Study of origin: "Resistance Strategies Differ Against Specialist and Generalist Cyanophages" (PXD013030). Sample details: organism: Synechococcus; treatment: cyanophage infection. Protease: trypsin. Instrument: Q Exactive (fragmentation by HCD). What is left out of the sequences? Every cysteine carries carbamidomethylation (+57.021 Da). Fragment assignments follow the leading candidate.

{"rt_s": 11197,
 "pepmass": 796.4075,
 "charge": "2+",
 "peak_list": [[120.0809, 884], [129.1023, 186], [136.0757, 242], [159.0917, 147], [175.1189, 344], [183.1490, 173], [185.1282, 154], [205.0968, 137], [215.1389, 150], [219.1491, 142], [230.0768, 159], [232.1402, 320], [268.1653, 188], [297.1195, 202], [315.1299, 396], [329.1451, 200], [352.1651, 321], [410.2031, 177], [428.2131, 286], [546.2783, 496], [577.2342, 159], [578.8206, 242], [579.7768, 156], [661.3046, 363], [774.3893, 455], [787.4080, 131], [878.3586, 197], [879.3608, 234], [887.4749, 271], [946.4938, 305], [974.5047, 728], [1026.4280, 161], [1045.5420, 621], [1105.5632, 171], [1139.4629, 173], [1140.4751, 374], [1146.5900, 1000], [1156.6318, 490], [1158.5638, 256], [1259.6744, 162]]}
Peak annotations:
| m/z | ion |
|---|---|
| 159.0917 | imm W |
| 175.1189 | y1 |
| 215.1389 | int(TL) |
| 315.1299 | b4-H2O |
| 428.2131 | b5-H2O |
| 546.2783 | y4 |
| 661.3046 | y5 |
| 774.3893 | y6 |
| 787.4080 | parent-H2O++ |
| 887.4749 | y7 |
| 974.5047 | y8 |
| 1045.5420 | y9 |
| 1146.5900 | y10 |
| 1259.6744 | y11 |
Peptide call: SGSTLTASLLDGWQR
Estimated probability: 0.99
Also possible: -
PTMs: none; Molecular formula: C68H110N20O24; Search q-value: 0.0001; Residues whose order the peaks leave open: S1-T4, G12-Q14